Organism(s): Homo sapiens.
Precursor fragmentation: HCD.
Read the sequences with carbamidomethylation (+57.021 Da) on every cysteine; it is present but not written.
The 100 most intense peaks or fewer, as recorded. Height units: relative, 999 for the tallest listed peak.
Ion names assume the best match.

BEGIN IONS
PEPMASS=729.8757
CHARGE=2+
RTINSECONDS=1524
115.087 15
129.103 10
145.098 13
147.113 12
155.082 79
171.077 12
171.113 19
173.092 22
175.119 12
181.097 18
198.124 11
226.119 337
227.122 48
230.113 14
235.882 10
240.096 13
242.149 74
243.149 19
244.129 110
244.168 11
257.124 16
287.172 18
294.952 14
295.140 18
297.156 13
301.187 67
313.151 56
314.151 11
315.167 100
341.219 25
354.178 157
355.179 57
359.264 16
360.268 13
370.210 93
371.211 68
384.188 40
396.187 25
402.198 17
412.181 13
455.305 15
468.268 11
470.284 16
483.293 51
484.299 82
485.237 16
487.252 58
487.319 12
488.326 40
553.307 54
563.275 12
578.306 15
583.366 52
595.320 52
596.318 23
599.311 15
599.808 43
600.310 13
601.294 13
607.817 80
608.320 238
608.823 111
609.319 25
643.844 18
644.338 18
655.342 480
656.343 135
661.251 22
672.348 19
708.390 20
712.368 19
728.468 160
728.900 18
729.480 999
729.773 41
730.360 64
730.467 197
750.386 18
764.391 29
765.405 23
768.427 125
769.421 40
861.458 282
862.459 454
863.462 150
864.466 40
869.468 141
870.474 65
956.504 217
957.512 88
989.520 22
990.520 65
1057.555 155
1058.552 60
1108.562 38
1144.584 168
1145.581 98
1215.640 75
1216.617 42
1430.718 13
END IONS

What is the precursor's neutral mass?
The neutral mass is 1457.737 Da, from (m/z − 1.00728) × 2.

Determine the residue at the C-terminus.
Lysine (K).

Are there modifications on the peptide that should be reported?
No modifications to list.

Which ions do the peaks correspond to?
- y_7, 655.342
- b_3-18, 226.119
- y_13(2+), 608.320
- y_10, 956.504
- y_12, 1144.584
- y_11, 1057.555
- y_9, 869.468
- y_7 13C, 656.343
- y_8, 768.427
- y_13(2+) 13C, 608.823
- b_3, 244.129
- b_4, 315.167
- y_12 13C, 1145.581
- y_10 13C, 957.512
- b_2-18, 155.082
- y_3, 301.187
- y_9 13C, 870.474
- y_11 13C, 1058.552
- y_5, 487.252
- b_3-18 13C, 227.122
- y_13-17(2+), 599.808
- b_5-18, 384.188
- y_13(2+) 13C2, 609.319
- b_2, 173.092
- a_4, 287.172
- b_5, 402.198
- b_6-18, 485.237
- y_13-18(2+), 599.311
- AAS internal, 230.113
- b_4-18, 297.156
- a_2, 145.098
- y_13-17(2+) 13C, 600.310
- PAGEG internal, 412.181
- y_1, 147.113
- y_2, 244.168
- y_1-18, 129.103

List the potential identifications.
* ATAASTSTLPAGEGPK (0.99)

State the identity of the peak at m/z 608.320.
Peak at m/z 608.320, assigned y_13(2+): the last 13 residues (ASTSTLPAGEGPK), charge 2+.

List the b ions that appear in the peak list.
b2, b3, b4 and b5.

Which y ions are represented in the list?
y1, y2, y3, y5, y7, y8, y9, y10, y11, y12 and y13.